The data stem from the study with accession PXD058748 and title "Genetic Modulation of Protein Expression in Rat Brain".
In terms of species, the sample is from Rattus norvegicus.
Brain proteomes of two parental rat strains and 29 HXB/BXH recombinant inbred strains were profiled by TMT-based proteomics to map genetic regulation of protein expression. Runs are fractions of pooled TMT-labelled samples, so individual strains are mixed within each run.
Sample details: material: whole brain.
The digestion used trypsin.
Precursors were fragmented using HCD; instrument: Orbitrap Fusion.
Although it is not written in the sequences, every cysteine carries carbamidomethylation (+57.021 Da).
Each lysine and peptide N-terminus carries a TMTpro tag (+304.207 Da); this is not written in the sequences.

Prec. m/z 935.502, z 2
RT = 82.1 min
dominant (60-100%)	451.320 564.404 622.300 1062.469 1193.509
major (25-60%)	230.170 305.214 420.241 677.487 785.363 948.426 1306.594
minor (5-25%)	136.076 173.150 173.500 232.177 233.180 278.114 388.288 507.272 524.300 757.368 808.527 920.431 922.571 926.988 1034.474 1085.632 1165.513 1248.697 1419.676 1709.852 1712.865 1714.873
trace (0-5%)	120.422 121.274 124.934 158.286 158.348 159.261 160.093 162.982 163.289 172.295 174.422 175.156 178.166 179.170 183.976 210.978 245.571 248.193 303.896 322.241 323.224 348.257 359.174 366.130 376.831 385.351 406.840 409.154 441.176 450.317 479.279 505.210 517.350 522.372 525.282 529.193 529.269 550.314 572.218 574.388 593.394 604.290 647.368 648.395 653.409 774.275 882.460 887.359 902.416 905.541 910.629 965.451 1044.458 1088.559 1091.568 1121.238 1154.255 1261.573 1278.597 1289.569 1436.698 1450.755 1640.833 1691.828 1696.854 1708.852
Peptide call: DSDYYNMLLK
Estimated confidence: confident, 99%
Modified residues: only the fixed ones | Calculated monoisotopic mass: 1868.9839 Da | Explained intensity: 74% | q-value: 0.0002 | Taxon: Rattus norvegicus
Peak identities:
* 451.320 = y1
* 564.404 = y2
* 677.487 = y3
* 808.527 = y4
* 922.571 = y5
* 1085.632 = y6
* 1248.697 = y7
* 1450.755 = y9
* 420.241 = b1
* 507.272 = b2
* 622.300 = b3
* 785.363 = b4
* 948.426 = b5
* 1062.469 = b6
* 1193.509 = b7
* 1306.594 = b8
* 1419.676 = b9
* 905.541 = y5-NH3
* 604.290 = b3-H2O
* 1044.458 = b6-H2O
* 1289.569 = b8-NH3
* 479.279 = a2
* 757.368 = a4
* 920.431 = a5
* 1034.474 = a6
* 1165.513 = a7
* 1278.597 = a8
* 926.988 = prec-NH3²⁺
* 278.114 = int. YN
* 359.174 = int. NML
* 366.130 = int. SDY
* 409.154 = int. YNM
* 441.176 = int. YYN
* 529.193 = int. SDYY
* 572.218 = int. YYNM
* 136.076 = imm. Y
* 305.214 = whole tag